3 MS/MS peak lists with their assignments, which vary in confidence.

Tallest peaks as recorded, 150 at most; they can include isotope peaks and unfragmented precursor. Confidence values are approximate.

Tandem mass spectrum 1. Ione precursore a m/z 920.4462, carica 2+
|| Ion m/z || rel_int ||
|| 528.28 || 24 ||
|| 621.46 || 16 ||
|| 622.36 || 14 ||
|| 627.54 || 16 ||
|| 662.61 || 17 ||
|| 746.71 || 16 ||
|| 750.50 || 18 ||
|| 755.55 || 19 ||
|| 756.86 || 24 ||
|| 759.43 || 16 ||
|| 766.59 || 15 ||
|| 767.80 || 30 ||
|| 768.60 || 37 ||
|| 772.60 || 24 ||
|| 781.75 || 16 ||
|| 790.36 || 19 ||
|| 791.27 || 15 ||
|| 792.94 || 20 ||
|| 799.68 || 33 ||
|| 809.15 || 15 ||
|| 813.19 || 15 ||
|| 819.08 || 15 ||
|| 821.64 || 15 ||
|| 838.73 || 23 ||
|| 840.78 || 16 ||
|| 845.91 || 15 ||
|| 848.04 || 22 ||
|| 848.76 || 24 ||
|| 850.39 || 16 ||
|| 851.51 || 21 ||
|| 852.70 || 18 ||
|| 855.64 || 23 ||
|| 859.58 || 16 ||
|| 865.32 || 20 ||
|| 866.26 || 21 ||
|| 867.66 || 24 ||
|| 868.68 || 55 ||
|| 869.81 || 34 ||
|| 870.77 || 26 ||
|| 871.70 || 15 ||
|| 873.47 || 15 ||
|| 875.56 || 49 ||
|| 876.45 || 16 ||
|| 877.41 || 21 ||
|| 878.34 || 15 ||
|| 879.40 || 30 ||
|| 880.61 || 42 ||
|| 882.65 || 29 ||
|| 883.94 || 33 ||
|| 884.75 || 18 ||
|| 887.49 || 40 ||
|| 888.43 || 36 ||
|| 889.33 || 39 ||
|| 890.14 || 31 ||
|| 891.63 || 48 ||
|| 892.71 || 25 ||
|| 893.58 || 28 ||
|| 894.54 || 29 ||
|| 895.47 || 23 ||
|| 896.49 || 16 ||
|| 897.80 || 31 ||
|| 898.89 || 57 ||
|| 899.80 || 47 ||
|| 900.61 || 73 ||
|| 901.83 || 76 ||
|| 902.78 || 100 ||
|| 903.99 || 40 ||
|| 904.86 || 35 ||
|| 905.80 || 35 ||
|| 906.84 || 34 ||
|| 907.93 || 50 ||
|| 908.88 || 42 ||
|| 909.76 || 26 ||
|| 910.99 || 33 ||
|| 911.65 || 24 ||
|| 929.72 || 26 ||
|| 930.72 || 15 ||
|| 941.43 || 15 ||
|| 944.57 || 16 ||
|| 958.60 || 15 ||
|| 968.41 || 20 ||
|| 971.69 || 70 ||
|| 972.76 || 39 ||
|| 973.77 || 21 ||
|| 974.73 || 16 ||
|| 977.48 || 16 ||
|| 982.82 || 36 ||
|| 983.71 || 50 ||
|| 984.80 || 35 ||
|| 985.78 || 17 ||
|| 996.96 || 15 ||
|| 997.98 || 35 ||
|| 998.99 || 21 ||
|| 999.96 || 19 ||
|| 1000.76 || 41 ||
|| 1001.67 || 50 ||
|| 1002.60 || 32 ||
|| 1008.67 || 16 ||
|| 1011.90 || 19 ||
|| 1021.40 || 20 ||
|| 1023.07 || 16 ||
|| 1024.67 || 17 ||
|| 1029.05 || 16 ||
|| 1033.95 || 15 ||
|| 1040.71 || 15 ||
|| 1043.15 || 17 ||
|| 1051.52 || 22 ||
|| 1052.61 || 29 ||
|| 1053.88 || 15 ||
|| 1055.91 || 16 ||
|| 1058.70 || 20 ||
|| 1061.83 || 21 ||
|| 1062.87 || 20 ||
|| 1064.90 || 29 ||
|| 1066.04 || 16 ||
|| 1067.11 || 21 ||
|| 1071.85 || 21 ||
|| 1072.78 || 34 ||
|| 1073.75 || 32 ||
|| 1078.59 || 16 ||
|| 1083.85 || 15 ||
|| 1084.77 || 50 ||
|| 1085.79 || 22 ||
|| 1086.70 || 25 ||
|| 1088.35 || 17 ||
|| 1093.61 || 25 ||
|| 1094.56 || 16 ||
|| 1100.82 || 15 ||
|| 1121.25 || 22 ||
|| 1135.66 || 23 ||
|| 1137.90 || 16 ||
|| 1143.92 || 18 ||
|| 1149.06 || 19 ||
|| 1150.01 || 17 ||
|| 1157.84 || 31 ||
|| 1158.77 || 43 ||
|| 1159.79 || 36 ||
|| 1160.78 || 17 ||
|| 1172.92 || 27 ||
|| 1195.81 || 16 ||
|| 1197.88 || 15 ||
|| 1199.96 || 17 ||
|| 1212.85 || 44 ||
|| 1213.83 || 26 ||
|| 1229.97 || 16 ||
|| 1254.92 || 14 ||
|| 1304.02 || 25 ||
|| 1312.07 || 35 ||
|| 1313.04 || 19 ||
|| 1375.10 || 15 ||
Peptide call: unknown

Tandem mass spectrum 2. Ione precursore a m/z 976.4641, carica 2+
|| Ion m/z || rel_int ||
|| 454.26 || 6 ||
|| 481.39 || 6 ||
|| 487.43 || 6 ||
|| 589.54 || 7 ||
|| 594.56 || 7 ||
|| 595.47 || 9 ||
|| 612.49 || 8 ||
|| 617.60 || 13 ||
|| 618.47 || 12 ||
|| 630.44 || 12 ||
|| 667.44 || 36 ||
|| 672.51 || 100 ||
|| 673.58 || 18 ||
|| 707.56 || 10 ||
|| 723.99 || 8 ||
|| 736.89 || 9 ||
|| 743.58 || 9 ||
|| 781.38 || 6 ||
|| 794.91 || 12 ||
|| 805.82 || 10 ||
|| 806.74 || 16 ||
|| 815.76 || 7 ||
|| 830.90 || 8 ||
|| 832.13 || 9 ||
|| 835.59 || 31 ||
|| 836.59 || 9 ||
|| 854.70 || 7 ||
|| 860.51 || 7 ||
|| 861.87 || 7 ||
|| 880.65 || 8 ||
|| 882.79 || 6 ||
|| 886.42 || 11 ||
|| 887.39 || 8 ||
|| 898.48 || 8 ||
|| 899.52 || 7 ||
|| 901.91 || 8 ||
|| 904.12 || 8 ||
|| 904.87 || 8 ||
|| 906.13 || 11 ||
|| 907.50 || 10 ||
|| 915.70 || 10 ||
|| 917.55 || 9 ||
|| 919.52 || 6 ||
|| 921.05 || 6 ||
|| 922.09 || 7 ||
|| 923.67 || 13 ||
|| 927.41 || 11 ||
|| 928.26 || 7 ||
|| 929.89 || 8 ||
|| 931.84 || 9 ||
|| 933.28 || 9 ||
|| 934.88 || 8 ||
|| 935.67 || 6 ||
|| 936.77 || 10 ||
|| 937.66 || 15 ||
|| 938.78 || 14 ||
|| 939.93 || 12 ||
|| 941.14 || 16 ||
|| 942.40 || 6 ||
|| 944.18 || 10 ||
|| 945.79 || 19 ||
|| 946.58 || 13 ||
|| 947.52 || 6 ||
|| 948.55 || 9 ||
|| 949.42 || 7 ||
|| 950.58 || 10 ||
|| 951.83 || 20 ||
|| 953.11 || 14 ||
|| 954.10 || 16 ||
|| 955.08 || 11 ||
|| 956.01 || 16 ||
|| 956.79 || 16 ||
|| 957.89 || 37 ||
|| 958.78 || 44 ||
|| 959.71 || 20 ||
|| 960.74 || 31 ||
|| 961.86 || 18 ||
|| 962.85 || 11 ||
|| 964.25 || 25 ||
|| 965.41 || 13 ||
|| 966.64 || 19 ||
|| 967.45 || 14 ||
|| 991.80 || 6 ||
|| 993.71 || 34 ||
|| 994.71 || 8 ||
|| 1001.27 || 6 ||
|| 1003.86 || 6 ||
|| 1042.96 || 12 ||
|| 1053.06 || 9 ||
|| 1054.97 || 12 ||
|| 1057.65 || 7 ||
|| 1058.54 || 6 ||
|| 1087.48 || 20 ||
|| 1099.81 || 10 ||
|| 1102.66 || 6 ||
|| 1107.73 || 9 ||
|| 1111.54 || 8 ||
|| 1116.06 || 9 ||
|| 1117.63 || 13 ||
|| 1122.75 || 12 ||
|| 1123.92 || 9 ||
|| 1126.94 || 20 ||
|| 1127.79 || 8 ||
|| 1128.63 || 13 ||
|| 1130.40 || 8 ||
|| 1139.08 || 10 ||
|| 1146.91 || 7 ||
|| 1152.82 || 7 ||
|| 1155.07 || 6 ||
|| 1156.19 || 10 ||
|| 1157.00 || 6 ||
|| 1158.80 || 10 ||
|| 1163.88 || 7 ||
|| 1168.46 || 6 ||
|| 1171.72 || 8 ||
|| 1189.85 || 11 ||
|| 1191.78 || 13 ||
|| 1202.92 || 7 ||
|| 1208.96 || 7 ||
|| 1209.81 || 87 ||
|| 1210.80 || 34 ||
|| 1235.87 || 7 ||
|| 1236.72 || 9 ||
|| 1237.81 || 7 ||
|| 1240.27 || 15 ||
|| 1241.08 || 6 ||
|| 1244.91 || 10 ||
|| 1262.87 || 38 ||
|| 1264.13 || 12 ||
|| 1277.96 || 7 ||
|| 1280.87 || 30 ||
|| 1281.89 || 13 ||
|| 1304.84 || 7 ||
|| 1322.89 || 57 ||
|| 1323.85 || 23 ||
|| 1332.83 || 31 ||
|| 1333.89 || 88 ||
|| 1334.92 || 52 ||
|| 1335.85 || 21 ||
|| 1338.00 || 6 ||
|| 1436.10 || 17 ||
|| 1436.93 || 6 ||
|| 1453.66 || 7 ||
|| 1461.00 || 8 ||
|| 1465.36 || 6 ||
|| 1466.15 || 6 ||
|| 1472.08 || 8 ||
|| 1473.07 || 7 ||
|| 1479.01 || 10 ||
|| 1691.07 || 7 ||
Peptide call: SSN(deam)GGLIISEGTYPTPDSR, 90%
PTMs: deamidation on N3
Intensity explained: 29%
Stretches of unproven order: S2-N3, G4-I7, P14-T15, P16-D17, S18-R19
Peak labels: 672.51 y6, 1209.81 y11, 1322.89 y12, 1262.87 b13-H2O, 993.71 y9, 1210.80 y11 iso1, 835.59 y7, 1280.87 b13, 1323.85 y12 iso1, 673.58 y6 iso1, 1281.89 b13 iso1, 1191.78 y11-H2O, 630.44 b7, 1122.75 y10, 1479.01 b15, 1099.81 b12-H2O, 936.77 y8, 836.59 y7 iso1, 1123.92 y10 iso1, 743.58 b8, 933.28 y18 2+, 832.13 y16 2+, 994.71 y9 iso1, 1461.00 b15-H2O, 612.49 b7-H2O, 1691.07 b17, 1304.84 y12-H2O

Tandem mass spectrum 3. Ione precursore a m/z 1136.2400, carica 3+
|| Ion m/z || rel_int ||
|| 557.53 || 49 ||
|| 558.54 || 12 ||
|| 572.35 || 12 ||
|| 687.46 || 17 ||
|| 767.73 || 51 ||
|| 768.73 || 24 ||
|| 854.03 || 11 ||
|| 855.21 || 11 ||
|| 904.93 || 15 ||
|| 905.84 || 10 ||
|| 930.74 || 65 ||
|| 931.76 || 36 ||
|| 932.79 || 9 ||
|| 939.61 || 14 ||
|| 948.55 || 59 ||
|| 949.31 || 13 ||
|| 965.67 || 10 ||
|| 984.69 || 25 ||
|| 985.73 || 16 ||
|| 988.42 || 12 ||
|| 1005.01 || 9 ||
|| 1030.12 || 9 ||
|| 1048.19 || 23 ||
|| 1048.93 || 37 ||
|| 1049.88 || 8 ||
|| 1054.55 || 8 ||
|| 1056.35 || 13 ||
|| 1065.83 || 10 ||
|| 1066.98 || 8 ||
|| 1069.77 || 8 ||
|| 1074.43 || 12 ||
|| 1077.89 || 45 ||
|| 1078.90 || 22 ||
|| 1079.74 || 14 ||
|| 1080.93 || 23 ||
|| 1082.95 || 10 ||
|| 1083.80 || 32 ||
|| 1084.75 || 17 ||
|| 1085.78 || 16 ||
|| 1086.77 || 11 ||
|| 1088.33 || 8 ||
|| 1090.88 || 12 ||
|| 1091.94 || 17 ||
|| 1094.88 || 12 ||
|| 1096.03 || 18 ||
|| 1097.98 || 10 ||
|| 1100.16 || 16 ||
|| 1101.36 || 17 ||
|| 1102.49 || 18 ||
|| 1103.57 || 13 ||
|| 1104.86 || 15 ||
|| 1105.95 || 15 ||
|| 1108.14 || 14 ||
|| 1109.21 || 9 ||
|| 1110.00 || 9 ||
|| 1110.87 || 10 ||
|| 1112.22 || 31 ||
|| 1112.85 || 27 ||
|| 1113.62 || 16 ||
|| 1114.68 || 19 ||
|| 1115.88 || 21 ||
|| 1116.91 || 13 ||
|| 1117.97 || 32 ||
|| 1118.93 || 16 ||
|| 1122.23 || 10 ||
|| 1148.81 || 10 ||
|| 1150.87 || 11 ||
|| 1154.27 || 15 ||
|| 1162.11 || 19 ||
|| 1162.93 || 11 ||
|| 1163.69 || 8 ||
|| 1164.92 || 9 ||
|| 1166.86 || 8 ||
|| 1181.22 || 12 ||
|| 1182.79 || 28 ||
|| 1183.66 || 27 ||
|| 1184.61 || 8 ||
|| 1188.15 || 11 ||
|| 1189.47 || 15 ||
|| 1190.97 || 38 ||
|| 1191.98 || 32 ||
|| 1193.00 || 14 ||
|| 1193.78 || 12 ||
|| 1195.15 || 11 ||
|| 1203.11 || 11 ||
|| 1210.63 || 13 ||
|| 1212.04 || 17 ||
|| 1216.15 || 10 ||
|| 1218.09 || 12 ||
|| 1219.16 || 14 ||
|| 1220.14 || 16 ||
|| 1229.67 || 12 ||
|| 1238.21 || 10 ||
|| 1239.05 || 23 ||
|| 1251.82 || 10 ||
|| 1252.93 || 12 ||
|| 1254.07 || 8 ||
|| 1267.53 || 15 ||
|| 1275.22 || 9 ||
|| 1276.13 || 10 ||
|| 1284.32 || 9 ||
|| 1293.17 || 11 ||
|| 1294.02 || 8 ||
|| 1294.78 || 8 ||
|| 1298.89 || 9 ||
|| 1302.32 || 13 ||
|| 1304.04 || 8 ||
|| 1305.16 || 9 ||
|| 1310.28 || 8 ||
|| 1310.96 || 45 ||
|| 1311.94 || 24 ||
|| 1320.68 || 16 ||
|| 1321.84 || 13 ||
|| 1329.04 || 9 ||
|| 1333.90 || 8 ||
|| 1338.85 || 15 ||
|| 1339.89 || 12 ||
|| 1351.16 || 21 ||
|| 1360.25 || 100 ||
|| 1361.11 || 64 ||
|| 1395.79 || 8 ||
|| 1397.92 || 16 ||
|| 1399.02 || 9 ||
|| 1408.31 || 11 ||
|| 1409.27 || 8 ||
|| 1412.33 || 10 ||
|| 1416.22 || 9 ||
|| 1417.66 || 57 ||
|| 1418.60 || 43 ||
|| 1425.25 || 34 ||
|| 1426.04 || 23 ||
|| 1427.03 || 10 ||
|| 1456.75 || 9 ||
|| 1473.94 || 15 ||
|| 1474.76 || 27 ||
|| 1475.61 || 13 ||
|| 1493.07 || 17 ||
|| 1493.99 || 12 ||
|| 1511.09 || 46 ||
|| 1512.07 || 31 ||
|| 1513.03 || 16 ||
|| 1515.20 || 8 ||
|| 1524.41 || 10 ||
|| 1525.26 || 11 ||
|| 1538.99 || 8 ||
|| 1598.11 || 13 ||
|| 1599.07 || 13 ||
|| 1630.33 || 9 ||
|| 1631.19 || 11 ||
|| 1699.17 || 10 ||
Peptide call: DDDILDPAEVVQ(deam)SLSTGDSGSLLM(ox)YPIPTVIK as its M+1 isotope, 60%; DDDILDPAEVVQSLSTGDSGSLLM(ox)YPIPTVIK as its M+2 isotope, 30%
Either deamidation, or the instrument picked a heavier isotope.
Peak labels under the best match: 930.74 y8, 767.73 y7, 557.53 y5, 1077.89 y9, 1190.97 y10, 931.76 y8 iso1, 1425.25 b27 2+, 1191.98 y10 iso1, 1083.80 b10, 1182.79 b11, 1112.85 y21 2+, 1474.76 y28 2+, 984.69 b9, 768.73 y7 iso1, 1239.05 b24 2+, 1078.90 y9 iso1, 687.46 b6, 1212.04 y23 2+, 1084.75 b10 iso1, 985.73 b9 iso1, 904.93 y17 2+, 1473.94 b28 2+, 558.54 y5 iso1, 1005.01 y19 2+, 1294.78 b12-NH3, 1304.04 y11

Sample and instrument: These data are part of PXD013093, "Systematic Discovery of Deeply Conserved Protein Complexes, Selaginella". Sampled organism(s): Selaginella moellendorffii. Proteolysis: trypsin. Instrument | Orbitrap Fusion Lumos. MS2 resolution: low (0.5 m/z tolerance).